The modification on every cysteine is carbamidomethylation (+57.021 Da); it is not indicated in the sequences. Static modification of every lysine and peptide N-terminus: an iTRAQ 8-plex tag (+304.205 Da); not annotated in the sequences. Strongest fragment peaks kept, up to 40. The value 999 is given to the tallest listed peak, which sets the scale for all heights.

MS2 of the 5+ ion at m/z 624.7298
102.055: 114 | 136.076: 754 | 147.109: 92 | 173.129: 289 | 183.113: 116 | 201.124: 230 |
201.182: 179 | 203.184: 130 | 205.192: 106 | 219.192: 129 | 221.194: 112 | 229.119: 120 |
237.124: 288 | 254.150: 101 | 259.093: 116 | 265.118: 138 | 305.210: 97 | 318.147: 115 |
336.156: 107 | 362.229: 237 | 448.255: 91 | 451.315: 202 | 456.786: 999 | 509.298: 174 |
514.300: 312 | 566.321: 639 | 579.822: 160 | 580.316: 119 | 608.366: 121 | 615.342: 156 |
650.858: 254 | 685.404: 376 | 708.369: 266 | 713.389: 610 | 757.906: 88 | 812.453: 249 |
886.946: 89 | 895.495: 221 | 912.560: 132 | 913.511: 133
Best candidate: GFGFVTYATVEEVDAAMN(+0.98)ARPHK [99%]
Theoretical neutral mass: 3118.6007 Da; Precursor mass error: +3.8 ppm; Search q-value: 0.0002; Neutral mass: 3118.613 Da; Stretches of unproven order: Y7-V10, A19-H22
Annotated peaks: 451.315 -> y(1), 912.560 -> y(5), 456.786 -> y(5)(2+), 514.300 -> y(6)(2+), 579.822 -> y(7)(2+), 615.342 -> y(8)(2+), 650.858 -> y(9)(2+), 708.369 -> y(10)(2+), 757.906 -> y(11)(2+), 886.946 -> y(13)(2+), 362.229 -> b(1), 509.298 -> b(2), 566.321 -> b(3), 713.389 -> b(4), 812.453 -> b(5), 913.511 -> b(6), 895.495 -> b(6)-H2O, 173.129 -> int. VT-CO, 183.113 -> int. VT-H2O, 201.124 -> int. VT, 229.119 -> int. VE, 237.124 -> int. TY-CO, 259.093 -> int. EE, 265.118 -> int. TY, 336.156 -> int. TYA, 102.055 -> imm E, 136.076 -> imm Y, 305.210 -> cleaved tag

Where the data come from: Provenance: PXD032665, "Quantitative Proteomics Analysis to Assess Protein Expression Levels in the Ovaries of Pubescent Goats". organism=Capra hircus. Sample details: strain: Anhui white goat; material: ovary; itraq mix: prepubertal and pubertal ovaries. Proteins were digested with trypsin. Mass spectrometer used: Q Exactive HF.